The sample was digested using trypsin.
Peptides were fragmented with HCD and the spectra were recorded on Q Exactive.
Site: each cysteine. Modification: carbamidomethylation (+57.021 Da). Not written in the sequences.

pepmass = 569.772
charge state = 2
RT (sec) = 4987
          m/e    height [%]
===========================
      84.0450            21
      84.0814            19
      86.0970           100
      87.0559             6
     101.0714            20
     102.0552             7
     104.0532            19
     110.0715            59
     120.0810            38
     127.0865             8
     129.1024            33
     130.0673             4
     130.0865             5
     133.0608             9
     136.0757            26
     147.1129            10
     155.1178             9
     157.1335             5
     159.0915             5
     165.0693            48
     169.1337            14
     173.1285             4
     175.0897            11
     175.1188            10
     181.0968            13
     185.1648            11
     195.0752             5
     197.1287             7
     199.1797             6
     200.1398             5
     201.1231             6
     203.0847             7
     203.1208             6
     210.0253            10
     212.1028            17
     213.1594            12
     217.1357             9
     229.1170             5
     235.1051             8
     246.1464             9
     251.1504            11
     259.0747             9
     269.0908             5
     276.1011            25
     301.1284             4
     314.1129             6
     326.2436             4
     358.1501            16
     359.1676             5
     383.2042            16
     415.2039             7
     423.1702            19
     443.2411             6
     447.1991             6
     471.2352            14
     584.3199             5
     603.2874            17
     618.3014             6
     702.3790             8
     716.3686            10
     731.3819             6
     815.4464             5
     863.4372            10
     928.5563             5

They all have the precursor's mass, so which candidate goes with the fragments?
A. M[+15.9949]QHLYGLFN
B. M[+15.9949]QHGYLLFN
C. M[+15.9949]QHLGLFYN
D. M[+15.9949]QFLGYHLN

Select D (M[+15.9949]QFLGYHLN). In terms of matched b and y ions, the counts are 3 for A, 3 for B, 3 for C and 9 for D.

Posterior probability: 0.99
Labelled peaks:
  84.0450 immonium Q-NH3
  86.0970 immonium L/I
  87.0559 immonium N
  101.0714 immonium Q
  104.0532 immonium M
  110.0715 immonium H
  120.0810 immonium F
  133.0608 y1
  136.0757 immonium Y
  212.1028 b2-CH4SO
  229.1170 y2-NH3
  246.1464 y2
  251.1504 internal-HL
  259.0747 b2-NH3
  276.1011 b2
  301.1284 internal-YH
  358.1501 internal-GYH
  383.2042 y3
  423.1702 b3
  447.1991 b7^2
  471.2352 internal-LGYH
  603.2874 y5
  716.3686 y6
  863.4372 y7